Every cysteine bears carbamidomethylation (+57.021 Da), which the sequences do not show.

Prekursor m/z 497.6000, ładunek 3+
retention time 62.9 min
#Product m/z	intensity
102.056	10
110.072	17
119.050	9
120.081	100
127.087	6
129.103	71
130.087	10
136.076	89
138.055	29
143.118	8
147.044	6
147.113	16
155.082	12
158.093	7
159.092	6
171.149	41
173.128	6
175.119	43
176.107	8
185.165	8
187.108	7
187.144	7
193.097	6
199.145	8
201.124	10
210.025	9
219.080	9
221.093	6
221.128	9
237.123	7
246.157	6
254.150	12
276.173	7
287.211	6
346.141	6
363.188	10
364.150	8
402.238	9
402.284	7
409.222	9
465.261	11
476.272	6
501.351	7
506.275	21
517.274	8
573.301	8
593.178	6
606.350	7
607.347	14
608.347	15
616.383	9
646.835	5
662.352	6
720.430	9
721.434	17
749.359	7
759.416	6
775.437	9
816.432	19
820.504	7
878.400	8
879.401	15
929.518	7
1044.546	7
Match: VVFTDLGNKDLNR 90%
Error: -7.2 ppm
Explained intensity: 32%
Residues the ladder does not order: N8-K9, D10-N12
Peak assignments: 175.119: y1, 517.274: y4, 759.416: y6, 816.432: y7, 929.518: y8, 465.261: y8²⁺, 1044.546: y9, 573.301: y10²⁺, 646.835: y11²⁺, 199.145: b2, 158.093: y1-NH3, 171.149: a2, 346.141: int. FTD-H2O, 364.150: int. FTD, 120.081: Imm-F

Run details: The sample is from Homo sapiens. Experimental condition: material: peripheral blood mononuclear cells; treatment: untreated control; extract: cytoplasmic proteins; method: LC-MS/MS, Q Exactive. Proteins were cut into peptides with trypsin. Note that fragmentation was by HCD.